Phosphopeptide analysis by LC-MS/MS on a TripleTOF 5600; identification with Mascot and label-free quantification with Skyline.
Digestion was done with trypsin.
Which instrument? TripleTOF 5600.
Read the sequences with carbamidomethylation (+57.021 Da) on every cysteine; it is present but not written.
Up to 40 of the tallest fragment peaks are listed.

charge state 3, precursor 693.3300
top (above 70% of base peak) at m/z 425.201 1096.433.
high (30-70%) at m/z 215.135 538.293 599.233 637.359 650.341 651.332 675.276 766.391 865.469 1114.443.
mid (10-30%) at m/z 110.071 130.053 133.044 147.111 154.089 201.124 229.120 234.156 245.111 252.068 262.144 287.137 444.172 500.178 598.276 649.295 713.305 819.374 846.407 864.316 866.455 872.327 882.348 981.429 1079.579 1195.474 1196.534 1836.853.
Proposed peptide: EICSDHGTVDVVEVIYDK
Probability: 99%
Elemental formula: C89H140N22O33S | Mass error: +0.4 ppm | Precursor neutral mass: 2076.968 Da
Peak identities:
110.071: Imm-H
133.044: Imm-C(cam)
147.111: y1
201.124: internal TV
215.135: a2
229.120: internal VE
245.111: y2-NH3
262.144: y2
425.201: y3
538.293: y4
637.359: y5
766.391: y6
865.469: y7
882.348: b8-H2O
1079.579: y9
1096.433: b10-H2O
1114.443: b10